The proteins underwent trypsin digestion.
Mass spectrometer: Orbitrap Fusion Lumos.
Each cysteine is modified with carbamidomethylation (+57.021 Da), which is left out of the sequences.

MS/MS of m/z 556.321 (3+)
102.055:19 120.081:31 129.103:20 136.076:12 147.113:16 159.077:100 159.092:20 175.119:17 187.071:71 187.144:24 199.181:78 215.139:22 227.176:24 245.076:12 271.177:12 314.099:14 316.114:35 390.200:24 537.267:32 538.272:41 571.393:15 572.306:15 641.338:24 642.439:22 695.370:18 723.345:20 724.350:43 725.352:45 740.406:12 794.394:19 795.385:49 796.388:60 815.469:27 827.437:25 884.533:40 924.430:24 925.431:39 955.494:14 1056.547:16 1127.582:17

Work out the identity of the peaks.
a2 = 199.181, y7 = 827.437, y5 = 641.338, b2 = 227.176, immonium E = 102.055, y10 = 1127.582, y1 = 175.119, y9 = 1056.547, y8 = 955.494, y6 = 740.406

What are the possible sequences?
LITIVATQSVSELHR [0.99]

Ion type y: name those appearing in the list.
y1, y5, y6, y7, y8, y9 and y10.

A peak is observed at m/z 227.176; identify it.
Assignment for m/z 227.176: b2, i.e. the first 2 residues (LI), charge 1+.